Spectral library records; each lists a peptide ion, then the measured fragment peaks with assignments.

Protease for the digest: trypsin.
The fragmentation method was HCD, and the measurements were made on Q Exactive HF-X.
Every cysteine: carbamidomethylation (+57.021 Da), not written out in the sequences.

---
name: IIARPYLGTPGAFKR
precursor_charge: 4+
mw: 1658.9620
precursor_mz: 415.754
peak_mz: [129.10,130.09,147.11,157.14,175.12,183.12,185.13,199.18,201.13,227.18,260.20,310.68,338.20,345.23,441.17,444.30,450.29,472.61,488.27,510.30,521.33,578.35,601.35,603.34,604.34,605.32,620.35,649.33,658.38,675.40,714.44,715.40,716.42,718.39,726.40,731.43,734.36,759.43,771.46,872.51]
rel: [16,10,29,17,18,36,7,42,9,9,20,7,100,8,8,8,9,10,8,8,10,45,17,30,19,9,9,19,30,75,7,8,8,9,8,11,7,16,18,11]
ann: [null,null,null,"IA-CO internal","y_1",null,"IA internal","a_2",null,"b_2",null,null,"y_6^2+",null,null,null,"y_3",null,"ARPY internal",null,"y_4","y_5",null,null,null,null,null,null,"y_6-NH3","y_6","b_6",null,null,null,null,null,null,"y_7-NH3",null,null]
P(correct): 0.98

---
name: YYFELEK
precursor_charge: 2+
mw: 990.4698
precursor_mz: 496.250
peak_mz: [120.08,123.03,129.10,136.08,147.11,175.12,186.13,201.13,216.78,229.12,241.66,258.15,276.16,277.12,281.65,299.14,300.94,309.19,327.14,333.08,358.23,369.10,385.26,389.24,390.21,405.18,472.29,479.14,482.31,518.29,519.26,590.30,596.36,665.36,683.39,703.39,715.45,778.42,782.46,828.43]
rel: [11,8,11,100,7,10,9,29,5,8,10,7,6,9,10,41,11,11,6,6,7,8,8,11,5,6,16,16,32,6,6,13,5,41,17,10,17,5,5,19]
ann: ["imm(F)",null,"y_1-H2O","imm(Y)","y_1",null,null,null,null,null,null,"y_2-H2O","y_2","FE internal",null,"a_2",null,null,"b_2",null,null,null,null,"y_3","FEL internal",null,null,null,null,"y_4",null,null,null,"y_5",null,null,null,null,null,"y_6"]
P(correct): 0.99

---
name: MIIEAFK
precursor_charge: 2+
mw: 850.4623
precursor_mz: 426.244
peak_mz: [104.05,120.08,129.10,130.09,136.08,143.12,147.11,157.14,170.06,172.12,185.13,199.18,215.14,217.14,227.18,243.14,245.14,276.17,283.15,289.14,294.19,300.94,311.70,312.20,314.18,348.13,356.22,365.22,367.28,409.30,433.25,461.24,476.26,494.27,607.35,623.39,624.40,666.40,720.44,737.44]
rel: [28,10,15,4,4,2,13,4,7,29,3,7,3,100,3,8,14,3,3,2,16,4,4,7,16,3,4,19,9,40,3,3,3,16,59,4,5,4,21,4]
ann: ["imm(M)","imm(F)","y_1-H2O","y_1-NH3",null,null,"y_1",null,null,null,null,"II-CO internal","IE-CO internal","a_2","II internal","IE internal","b_2","y_2-H2O",null,null,"y_2",null,null,null,"IEA internal",null,"IIE internal","y_3",null,null,null,"IEAF internal","y_4-H2O","y_4","y_5",null,null,null,"y_6",null]
P(correct): 0.99

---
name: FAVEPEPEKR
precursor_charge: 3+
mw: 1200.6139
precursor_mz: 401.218
peak_mz: [102.06,120.08,129.10,143.08,143.12,171.08,171.12,175.12,187.15,188.11,191.12,198.09,199.11,201.13,216.10,219.12,227.11,229.12,265.16,283.18,284.16,303.22,311.18,318.19,329.19,360.20,361.19,370.21,378.21,392.72,393.22,433.73,474.27,529.32,559.32,587.36,658.36,698.39,755.42,884.46]
rel: [8,100,7,7,15,7,13,20,5,18,28,7,9,15,15,16,16,11,11,6,5,10,7,3,3,4,19,8,35,6,3,24,61,42,4,38,3,10,37,4]
ann: ["imm(E)","imm(F)",null,null,"AV-CO internal",null,"AV internal","y_1",null,null,"a_2",null,"EP-CO internal","VE-CO internal",null,"b_2","EP internal","VE internal","y_4^2+",null,null,"y_2",null,"b_3",null,null,null,null,"y_6^2+",null,null,"y_7-H2O^2+",null,"y_4",null,null,"y_5",null,"y_6","y_7"]
P(correct): 0.99

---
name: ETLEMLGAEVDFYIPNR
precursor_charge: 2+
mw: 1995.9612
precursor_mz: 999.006
peak_mz: [101.07,120.08,129.10,159.09,200.14,213.09,214.12,228.14,243.14,300.95,326.18,342.18,344.19,367.20,386.22,455.21,473.23,499.31,586.26,662.37,680.38,809.44,867.47,924.46,980.40,1023.54,1081.60,1100.05,1101.53,1112.04,1152.58,1194.69,1219.65,1223.62,1270.63,1280.64,1393.73,1394.76,1524.75,1541.79]
rel: [13,16,26,16,23,12,14,20,18,20,18,39,14,15,100,16,14,22,12,14,16,23,16,20,14,29,23,25,15,17,22,14,16,19,12,76,27,15,13,18]
ann: [null,"imm(F)",null,null,null,"b_2-H2O",null,null,"LE internal",null,"b_3-H2O",null,"b_3",null,"y_3","b_4-H2O","b_4","y_4","b_5-H2O","y_5",null,"y_6",null,"y_7",null,"y_8",null,null,null,null,"y_9",null,null,"y_10",null,"y_11","y_12",null,"y_13",null]
P(correct): 0.99

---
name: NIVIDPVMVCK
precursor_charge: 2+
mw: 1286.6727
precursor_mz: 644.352
peak_mz: [120.08,129.10,141.10,147.11,155.12,173.13,183.12,185.17,187.11,200.14,201.13,213.16,221.13,228.14,300.20,307.15,312.16,327.21,328.18,406.22,427.24,443.20,503.33,537.26,542.27,574.36,616.39,655.36,687.45,729.47,733.38,754.42,816.50,848.41,901.55,903.53,961.50,990.56,1060.57,1089.63]
rel: [5,4,4,3,8,36,10,8,5,100,29,4,4,56,6,15,4,26,4,10,4,3,4,11,5,6,3,6,7,3,43,3,5,18,4,9,23,25,28,16]
ann: [null,"y_1-H2O",null,"y_1",null,null,null,"IV-CO internal",null,"a_2",null,"IV internal",null,"b_2",null,"y_2","DPV internal","b_3","PVM internal","y_3","PVMV internal","DPVM internal",null,"y_4",null,null,null,null,null,null,"y_6",null,null,"y_7",null,null,"y_8",null,"y_9",null]
P(correct): 0.99